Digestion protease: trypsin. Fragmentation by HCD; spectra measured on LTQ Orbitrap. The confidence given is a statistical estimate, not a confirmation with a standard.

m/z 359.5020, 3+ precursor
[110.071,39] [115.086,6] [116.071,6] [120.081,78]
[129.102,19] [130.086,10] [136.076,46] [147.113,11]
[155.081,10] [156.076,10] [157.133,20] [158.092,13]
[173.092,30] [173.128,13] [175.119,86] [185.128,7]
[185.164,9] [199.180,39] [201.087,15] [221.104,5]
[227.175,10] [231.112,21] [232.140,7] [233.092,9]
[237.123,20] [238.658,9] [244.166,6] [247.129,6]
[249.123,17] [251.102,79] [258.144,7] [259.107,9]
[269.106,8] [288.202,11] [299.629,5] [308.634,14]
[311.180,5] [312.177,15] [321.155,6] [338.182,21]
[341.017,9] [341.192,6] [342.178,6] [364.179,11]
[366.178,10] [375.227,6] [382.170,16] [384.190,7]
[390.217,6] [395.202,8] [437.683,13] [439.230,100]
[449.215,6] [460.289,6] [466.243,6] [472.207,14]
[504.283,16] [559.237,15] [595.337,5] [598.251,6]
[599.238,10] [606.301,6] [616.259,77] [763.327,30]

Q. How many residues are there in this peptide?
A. It contains 9 residues.

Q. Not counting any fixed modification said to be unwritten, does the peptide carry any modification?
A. Yes, this peptide has carbamidomethylation on C7.

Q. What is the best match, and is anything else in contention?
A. LAEFGSC(cam)HR
ID confidence: firm
Other candidates: none

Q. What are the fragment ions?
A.
- 110.071: immonium H
- 120.081: immonium F
- 157.133: a2+
- 158.092: y1-NH3+
- 175.119: y1+
- 185.128: b2+
- 299.629: y5-H2O++
- 308.634: y5++
- 312.177: y2+
- 382.170: y6++
- 437.683: y7-H2O++
- 472.207: y3+
- 559.237: y4+
- 598.251: y5-H2O+
- 599.238: y5-NH3+
- 616.259: y5+
- 763.327: y6+

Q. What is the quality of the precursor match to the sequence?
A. We calculate m/z 359.5029, so the error is -2.5 ppm.

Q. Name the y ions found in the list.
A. y1, y2, y3, y4, y5 and y6.

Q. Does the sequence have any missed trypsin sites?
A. No site was missed.